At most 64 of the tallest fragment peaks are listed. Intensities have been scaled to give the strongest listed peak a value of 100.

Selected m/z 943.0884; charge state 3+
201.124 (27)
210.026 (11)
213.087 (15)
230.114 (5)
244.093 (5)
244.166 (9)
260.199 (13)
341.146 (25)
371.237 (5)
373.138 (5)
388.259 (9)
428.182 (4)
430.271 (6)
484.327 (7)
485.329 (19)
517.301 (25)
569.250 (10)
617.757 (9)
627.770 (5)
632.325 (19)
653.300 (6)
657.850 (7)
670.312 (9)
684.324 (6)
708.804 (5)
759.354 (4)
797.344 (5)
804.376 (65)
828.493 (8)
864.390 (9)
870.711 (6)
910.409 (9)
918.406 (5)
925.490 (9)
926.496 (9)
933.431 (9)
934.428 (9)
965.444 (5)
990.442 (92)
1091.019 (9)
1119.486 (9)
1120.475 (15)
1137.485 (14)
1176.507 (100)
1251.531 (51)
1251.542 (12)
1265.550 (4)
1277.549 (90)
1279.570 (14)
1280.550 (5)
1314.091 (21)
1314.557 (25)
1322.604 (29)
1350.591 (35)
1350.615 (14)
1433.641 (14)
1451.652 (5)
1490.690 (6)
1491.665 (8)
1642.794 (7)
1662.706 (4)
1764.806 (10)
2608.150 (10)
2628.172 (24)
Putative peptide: unassigned

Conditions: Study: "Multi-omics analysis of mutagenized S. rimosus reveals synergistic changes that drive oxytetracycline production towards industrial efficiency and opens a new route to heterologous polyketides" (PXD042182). Sample from Streptomyces rimosus subsp. rimosus. The sample: material: cells. Digestion: trypsin. Mass spectrometer used: Q Exactive HF. Multiply charged fragments may be listed at their singly charged m/z, since the data were charge-deconvoluted.